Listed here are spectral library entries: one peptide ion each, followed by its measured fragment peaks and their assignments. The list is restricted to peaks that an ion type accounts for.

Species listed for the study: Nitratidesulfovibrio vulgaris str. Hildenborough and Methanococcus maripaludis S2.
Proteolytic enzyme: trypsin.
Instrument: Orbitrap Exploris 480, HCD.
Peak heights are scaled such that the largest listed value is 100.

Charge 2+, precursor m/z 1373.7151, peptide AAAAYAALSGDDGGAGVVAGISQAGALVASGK
129.103 12 y1-18
204.134 14 y2
214.120 21 b3
285.157 29 b4
291.168 48 y3
306.145 13 internal AAY
362.205 100 y4
377.184 26 internal AAAY
420.225 22 a5
448.221 53 b5
461.276 52 y5
491.267 17 a6
519.259 66 b6
562.297 18 a7
574.358 35 y6
590.296 65 b7
645.405 12 y7
702.420 58 y8
703.388 47 b8
772.402 12 b9-18
773.458 46 y9
790.417 22 b9
901.523 16 y10
988.547 92 y11
1101.625 11 y12
1158.651 72 y13
1191.536 10 b14
1229.691 72 y14
1262.569 10 b15
1328.758 67 y15
1365.192 15 precursor-17^2
1418.666 11 b17
1427.837 8 y16
1484.847 30 y17
1517.749 8 b18
1555.896 9 y18
1669.944 15 y20
1957.013 12 y23
2044.052 13 y24
Confidence in the match: confident

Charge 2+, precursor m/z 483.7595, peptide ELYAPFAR
102.055 4 a1
120.081 2 immonium F
136.076 70 immonium Y
175.119 9 y1
207.113 6 internal YA-28
215.140 43 a2
217.135 3 internal PF-28
225.124 6 b2-18
229.130 2 y2-17
235.109 3 internal YA
243.135 12 b2
245.130 2 internal PF
245.643 24 y4^2
249.160 1 internal LY-28
277.156 1 internal LY
281.163 2 y5^2
316.166 3 internal APF
376.198 2 y3-17
388.188 16 b3-18
393.226 6 y3
406.199 3 b3
472.268 1 y4-18
473.253 9 y4-17
490.279 100 y4
544.288 2 y5-17
561.317 41 y5
707.358 2 y6-17
724.380 65 y6
837.469 2 y7
Confidence in the match: confident

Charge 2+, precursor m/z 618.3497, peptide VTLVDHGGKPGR
110.072 25 immonium H
175.120 100 y1
183.115 15 b2-18
201.125 40 b2
296.198 39 b3-18
329.193 18 y3
354.702 21 y7^2
461.747 24 y9^2
518.293 43 y10^2
528.309 12 b5
568.816 33 y11^2
571.334 50 y6
609.341 69 precursor-18^2
708.396 48 y7
823.421 61 y8
907.509 12 b9
922.498 24 y9
1035.571 19 y10
Confidence in the match: confident

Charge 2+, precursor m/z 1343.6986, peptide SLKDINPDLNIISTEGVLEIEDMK
129.103 76 y1-18
147.114 14 y1
278.154 56 y2
357.217 13 internal LKD
393.180 33 y3
426.235 23 b4-18
440.215 13 internal DINP
444.247 84 b4
522.224 56 y4
529.335 28 a5
557.330 90 b5
635.309 53 y5
654.346 37 b6-17
671.373 90 b6
764.350 47 y6
877.442 58 y7
883.460 36 b8
996.540 33 b9
1033.530 47 y9
1110.585 20 b10
1162.571 21 y10
1205.666 15 b11-18
1206.640 18 b11-17
1223.674 43 b11
1243.651 26 y22^2
1263.623 24 y11
1334.701 54 precursor-18^2
1335.192 100 precursor-17^2
1336.740 40 b12
1350.646 87 y12
1463.733 61 y13
1690.886 22 y15
2016.018 43 y18
Confidence in the match: confident